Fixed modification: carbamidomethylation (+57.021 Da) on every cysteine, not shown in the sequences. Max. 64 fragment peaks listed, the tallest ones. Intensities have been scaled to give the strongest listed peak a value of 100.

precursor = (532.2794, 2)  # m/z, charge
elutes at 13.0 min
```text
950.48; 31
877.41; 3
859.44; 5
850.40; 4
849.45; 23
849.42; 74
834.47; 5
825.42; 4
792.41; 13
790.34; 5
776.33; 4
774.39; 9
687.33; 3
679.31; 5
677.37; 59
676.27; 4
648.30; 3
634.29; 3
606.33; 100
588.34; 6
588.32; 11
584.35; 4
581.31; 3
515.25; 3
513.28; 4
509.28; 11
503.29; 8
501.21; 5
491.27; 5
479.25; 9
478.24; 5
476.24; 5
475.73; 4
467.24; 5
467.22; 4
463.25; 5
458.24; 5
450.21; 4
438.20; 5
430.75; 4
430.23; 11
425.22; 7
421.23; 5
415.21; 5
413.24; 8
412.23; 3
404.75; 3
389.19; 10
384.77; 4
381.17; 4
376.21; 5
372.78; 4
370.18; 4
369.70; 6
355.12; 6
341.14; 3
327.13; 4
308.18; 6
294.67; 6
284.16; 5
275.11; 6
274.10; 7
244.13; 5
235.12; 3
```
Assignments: y4 (412.23) | y5 (509.28) | y6 (606.33) | y7 (677.37) | y8 (792.41) | y9 (849.42) | y9++ (425.22) | y10 (950.48) | y10++ (475.73) | y8-H2O (774.39) | y10-NH3++ (467.22) | int PH (235.12) | int TGD (274.10) | int GDAP (341.14) | int PPHG (389.19)
Interpretation: LTGDAPPHGAK, 99%
Mods: none
Elemental formula: C46H74N14O15
Mass error: -1.5 ppm
Explained intensity: 56%
Cleavages seen: 7 of 10
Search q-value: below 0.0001
Precursor neutral mass: 1062.544 Da
Order taken from the database: H8-K11

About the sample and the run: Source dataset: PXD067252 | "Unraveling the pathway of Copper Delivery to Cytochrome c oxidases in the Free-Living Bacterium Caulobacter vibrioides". Derived from Caulobacter vibrioides NA1000. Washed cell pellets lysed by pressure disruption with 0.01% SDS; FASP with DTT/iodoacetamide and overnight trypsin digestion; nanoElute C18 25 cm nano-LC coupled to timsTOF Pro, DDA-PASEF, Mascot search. The sample: strain: NA1000; material: whole cells. Cleaved with trypsin. Spectra from timsTOF Pro.